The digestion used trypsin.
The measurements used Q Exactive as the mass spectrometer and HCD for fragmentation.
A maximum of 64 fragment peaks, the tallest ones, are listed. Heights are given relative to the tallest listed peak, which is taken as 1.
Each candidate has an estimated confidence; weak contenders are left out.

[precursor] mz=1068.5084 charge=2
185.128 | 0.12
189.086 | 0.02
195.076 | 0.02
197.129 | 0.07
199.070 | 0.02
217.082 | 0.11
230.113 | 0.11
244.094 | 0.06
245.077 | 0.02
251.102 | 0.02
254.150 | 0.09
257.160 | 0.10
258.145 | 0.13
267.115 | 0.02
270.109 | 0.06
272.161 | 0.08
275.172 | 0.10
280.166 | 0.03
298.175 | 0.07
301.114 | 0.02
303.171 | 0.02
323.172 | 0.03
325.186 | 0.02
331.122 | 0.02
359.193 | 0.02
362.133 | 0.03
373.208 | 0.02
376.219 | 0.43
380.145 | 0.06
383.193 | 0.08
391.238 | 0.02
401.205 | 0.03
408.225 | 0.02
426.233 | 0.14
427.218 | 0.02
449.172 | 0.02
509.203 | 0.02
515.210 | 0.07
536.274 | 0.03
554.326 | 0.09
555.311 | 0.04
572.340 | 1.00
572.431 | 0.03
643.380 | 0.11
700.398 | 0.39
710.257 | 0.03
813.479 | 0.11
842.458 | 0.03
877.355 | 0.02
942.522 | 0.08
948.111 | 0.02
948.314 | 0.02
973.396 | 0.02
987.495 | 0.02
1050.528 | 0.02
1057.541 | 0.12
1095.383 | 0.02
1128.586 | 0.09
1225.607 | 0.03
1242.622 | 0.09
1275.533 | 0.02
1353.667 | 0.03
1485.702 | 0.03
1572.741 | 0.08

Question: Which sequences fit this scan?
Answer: LASEYSNENADEIGAPVTQK (99%)

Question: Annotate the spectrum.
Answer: {"572.34": "y5", "376.22": "y3", "700.40": "y7", "426.23": "PVTQ internal", "258.15": "y2-NH3", "185.13": "b2", "1057.54": "y10", "217.08": "SE internal", "230.11": "TQ internal", "643.38": "y6", "813.48": "y8", "275.17": "y2", "257.16": "y2-H2O", "1128.59": "y11", "554.33": "y5-H2O", "254.15": "b3-H2O", "1242.62": "y12", "272.16": "b3", "383.19": "b4-H2O", "1572.74": "y15", "942.52": "y9", "298.18": "PVT internal", "197.13": "PV internal", "244.09": "NE internal", "380.15": "SEY internal", "555.31": "y5-NH3", "280.17": "PVT-H2O internal", "1225.61": "y12-NH3", "401.21": "b4", "1485.70": "y14", "362.13": "SEY-H2O internal", "1353.67": "y13-H2O", "189.09": "SE-CO internal", "359.19": "y3-NH3", "331.12": "SNE internal", "877.36": "b8-NH3", "245.08": "DE internal", "373.21": "a4", "301.11": "NAD internal", "251.10": "YS internal", "199.07": "SE-H2O internal", "325.19": "GAPV internal"}